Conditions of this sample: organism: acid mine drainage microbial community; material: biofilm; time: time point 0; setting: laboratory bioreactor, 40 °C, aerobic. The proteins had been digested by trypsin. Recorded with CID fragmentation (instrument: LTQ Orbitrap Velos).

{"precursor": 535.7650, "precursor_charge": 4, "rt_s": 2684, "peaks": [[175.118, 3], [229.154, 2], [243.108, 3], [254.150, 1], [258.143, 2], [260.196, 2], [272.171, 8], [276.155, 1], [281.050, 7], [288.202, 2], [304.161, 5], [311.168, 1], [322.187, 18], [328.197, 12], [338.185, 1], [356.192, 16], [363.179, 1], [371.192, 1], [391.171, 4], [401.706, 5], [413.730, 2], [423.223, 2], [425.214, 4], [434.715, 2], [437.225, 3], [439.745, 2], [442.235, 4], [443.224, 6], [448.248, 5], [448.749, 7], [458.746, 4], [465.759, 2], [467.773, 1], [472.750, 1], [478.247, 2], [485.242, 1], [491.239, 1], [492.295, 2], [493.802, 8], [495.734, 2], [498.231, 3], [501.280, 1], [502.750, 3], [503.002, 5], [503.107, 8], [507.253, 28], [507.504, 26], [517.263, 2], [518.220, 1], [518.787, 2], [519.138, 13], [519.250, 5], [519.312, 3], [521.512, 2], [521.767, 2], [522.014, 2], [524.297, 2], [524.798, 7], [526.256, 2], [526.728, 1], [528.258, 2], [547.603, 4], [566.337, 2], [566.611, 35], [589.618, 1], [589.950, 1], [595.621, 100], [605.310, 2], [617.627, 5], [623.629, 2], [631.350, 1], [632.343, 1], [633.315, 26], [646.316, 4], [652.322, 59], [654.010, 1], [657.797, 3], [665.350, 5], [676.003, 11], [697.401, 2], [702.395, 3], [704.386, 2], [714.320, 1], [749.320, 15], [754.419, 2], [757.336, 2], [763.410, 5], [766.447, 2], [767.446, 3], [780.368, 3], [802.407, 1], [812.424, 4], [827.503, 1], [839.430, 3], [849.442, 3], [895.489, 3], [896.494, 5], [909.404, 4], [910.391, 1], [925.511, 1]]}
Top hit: GGAGLSGGLREESPADREEPR
Match probability: 0.98
Error: +0.2 ppm | Intensity explained: 59% | Precursor neutral mass: 2139.031 Da | Residues the ladder does not order: G8-R10, E12-S13, P14-E19
What each peak is:
175.118 → y1
243.108 → b4
258.143 → int(GLS)
272.171 → y2
328.197 → a5
338.185 → b5-H2O
356.192 → b5
413.730 → b10²⁺
425.214 → b6-H2O
443.224 → b6
478.247 → b11²⁺
485.242 → y8²⁺
507.253 → y19⁴⁺
507.504 → y19⁴⁺+i
521.512 → y20⁴⁺
521.767 → y20⁴⁺+i
522.014 → y20⁴⁺+2i
547.603 → y14³⁺
566.611 → y15³⁺
595.621 → y16³⁺
623.629 → b19³⁺
633.315 → y17³⁺
652.322 → y18³⁺
657.797 → y11²⁺
676.003 → y19³⁺